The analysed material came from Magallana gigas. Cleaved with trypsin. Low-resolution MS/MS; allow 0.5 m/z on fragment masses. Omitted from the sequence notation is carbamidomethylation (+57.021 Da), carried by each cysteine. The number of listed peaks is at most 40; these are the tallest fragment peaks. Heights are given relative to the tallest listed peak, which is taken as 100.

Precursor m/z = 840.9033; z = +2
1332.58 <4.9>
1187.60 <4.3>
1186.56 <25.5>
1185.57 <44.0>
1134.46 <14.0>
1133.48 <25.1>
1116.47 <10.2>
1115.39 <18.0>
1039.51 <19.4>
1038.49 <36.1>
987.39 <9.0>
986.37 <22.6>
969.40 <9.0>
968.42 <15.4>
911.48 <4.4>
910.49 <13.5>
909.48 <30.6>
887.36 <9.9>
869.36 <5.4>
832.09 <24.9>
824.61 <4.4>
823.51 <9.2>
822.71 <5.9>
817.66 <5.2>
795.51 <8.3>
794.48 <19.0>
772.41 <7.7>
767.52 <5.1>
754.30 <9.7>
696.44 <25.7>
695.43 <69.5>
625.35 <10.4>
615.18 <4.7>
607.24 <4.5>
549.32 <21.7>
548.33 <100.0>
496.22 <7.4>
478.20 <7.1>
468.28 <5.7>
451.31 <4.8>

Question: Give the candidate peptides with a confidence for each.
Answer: FGSGFFEDVFPYLR
Estimated confidence: very strong, 99%

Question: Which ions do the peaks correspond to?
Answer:
451.31 y3
548.33 y4
695.43 y5
794.48 y6
909.48 y7
1038.49 y8
1185.57 y9
1332.58 y10
767.52 y13^2+
496.22 b5
772.41 b7
887.36 b8
986.37 b9
1133.48 b10
478.20 b5-H2O
625.35 b6-H2O
754.30 b7-H2O
869.36 b8-H2O
968.42 b9-H2O
1115.39 b10-H2O
468.28 a5
615.18 a6
832.09 prec-H2O^2+
549.32 y4 isotope
696.44 y5 isotope
795.51 y6 isotope
910.49 y7 isotope
969.40 b9-H2O isotope
987.39 b9 isotope
1039.51 y8 isotope
1116.47 b10-H2O isotope
1134.46 b10 isotope
1186.56 y9 isotope

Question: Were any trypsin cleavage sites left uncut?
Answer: No missed cleavages.

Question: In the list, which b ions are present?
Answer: b5, b7, b8, b9 and b10.

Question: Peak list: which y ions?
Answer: y3, y4, y5, y6, y7, y8, y9, y10 and y13.

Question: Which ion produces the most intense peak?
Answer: At m/z 548.33 the ion is y4, which denotes the last 4 residues (PYLR), charge 1+.